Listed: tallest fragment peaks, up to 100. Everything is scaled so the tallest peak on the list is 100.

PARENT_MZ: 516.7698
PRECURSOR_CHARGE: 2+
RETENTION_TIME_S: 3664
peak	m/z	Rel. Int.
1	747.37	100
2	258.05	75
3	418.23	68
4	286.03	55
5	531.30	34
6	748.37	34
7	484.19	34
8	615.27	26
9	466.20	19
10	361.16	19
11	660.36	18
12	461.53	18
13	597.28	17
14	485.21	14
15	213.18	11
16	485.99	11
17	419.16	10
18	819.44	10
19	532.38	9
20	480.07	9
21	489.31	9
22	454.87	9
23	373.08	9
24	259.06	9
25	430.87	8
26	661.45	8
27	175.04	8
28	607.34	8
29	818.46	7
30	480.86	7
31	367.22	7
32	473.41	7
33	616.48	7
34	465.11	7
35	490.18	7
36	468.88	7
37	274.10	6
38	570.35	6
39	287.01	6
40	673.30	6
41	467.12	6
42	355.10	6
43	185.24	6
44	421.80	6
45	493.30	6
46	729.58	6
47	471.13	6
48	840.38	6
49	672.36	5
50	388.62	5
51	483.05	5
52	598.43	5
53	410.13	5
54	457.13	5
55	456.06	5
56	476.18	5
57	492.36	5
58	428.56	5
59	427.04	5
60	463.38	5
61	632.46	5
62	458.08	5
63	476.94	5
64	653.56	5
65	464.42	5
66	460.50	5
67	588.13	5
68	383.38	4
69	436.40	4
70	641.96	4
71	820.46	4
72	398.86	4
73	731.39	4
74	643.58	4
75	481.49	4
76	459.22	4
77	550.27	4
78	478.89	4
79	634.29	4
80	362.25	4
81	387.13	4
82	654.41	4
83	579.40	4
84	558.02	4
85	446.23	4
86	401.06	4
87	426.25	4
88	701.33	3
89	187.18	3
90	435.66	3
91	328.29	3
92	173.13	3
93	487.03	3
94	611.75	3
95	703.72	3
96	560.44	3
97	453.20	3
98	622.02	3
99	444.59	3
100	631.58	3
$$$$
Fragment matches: y7 at 747.37; a2 at 258.05; y4 at 418.23; b2 at 286.03; y5 at 531.30; y7 isotope at 748.37; b4-H2O at 484.19; b5 at 615.27; y3 at 361.16; y6 at 660.36; b5-H2O at 597.28; b4-H2O isotope at 485.21; y4 isotope at 419.16; y5 isotope at 532.38; b3 at 373.08; y8(2+) at 430.87; y6 isotope at 661.45; y1 at 175.04; y2 at 274.10; b3-H2O at 355.10; b8-H2O at 840.38; b6 at 672.36; b5-H2O isotope at 598.43; y3 isotope at 362.25
Peptide call: [+57.0215]-DLSELGSVR
Confidence: 75%
Other candidates: D[+57.0215]LSELGSVR, 10%
Source protein: Plectin (PLEC, Q15149) | Protein positions: 3477-3485 | Taxon: Homo sapiens | Precursor neutral mass: 1031.525 Da

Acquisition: Source organism: Homo sapiens. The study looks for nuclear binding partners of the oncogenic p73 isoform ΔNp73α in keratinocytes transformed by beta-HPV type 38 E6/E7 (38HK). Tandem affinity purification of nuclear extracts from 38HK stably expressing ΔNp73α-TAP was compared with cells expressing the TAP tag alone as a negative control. Conditions of this sample: strain: 38HK (HPV38 E6/E7-transformed keratinocytes); material: nuclear protein extract; extract: tandem affinity purification (IgG then calmodulin). Digestion was done with trypsin. Mass spectrometer: LTQ Orbitrap Elite. Fragmentation method: CID. Fragment tolerance: 0.5 m/z.